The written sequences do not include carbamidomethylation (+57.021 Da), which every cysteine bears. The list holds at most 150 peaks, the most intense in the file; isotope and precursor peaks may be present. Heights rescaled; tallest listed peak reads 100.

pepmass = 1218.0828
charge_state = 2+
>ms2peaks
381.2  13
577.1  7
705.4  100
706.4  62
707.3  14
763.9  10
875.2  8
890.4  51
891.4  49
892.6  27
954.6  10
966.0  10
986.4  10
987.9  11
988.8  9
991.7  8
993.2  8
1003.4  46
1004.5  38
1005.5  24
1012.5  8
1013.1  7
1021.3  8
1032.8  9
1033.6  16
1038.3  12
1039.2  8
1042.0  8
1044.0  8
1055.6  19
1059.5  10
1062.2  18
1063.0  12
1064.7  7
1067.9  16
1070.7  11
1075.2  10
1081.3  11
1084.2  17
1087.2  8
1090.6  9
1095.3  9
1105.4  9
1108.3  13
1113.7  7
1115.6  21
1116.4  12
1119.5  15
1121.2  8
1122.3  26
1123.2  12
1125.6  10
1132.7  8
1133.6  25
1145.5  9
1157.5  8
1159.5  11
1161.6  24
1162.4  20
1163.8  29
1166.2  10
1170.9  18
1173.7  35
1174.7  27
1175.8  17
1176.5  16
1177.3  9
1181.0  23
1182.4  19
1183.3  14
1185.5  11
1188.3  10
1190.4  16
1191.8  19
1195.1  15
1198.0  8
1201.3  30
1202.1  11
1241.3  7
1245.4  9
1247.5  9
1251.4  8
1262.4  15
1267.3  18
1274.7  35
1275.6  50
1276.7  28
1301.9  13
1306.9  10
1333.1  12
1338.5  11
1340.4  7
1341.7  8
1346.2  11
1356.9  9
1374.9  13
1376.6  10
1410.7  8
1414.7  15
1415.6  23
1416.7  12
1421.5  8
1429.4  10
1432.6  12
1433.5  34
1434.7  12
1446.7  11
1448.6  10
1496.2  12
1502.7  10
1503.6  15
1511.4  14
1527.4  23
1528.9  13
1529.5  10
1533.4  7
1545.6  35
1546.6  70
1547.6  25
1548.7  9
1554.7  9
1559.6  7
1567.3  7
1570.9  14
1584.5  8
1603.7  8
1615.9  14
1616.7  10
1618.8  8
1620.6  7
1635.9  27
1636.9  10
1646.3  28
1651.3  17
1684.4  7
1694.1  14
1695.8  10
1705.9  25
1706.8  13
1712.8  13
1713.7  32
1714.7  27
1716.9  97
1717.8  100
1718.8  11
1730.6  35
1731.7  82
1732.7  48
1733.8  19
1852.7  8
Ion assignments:
y3 381.2
y6 705.4
y8 890.4
y9-NH3 986.4
y9 1003.4
b11 1062.2
b12 1161.6
b12 M+1 1162.4
y11 1173.7
y11 M+1 1174.7
b13 1262.4
y12 1274.7
b15 1432.6
y14 1502.7
b16 1545.6
b18-H2O 1712.8
b18 1730.6
Matches:
#1 AVSDGDGESDEVTGLLGQPQVSFK 90%
Modified residues: none; Formula: C103H163N27O41; Theoretical neutral mass: 2434.1500 Da; Bond coverage: 8 of 23; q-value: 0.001; Protein: Carboxypeptidase (KP509_18G008000, A0A8T2SRQ9); Taxon: Ceratopteris richardii; Specificity: one end was not made by the enzyme

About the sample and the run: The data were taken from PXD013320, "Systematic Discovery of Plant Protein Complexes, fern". The analysed material came from Ceratopteris richardii. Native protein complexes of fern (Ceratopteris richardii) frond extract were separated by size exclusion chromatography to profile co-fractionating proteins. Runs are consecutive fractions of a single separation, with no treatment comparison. Experimental condition: run type: fraction series; material: frond extract; extract: native extract, size exclusion chromatography. Peptides were produced with trypsin as the protease. Acquisition instrument: Orbitrap Fusion. Fragment tolerance: 0.5 m/z.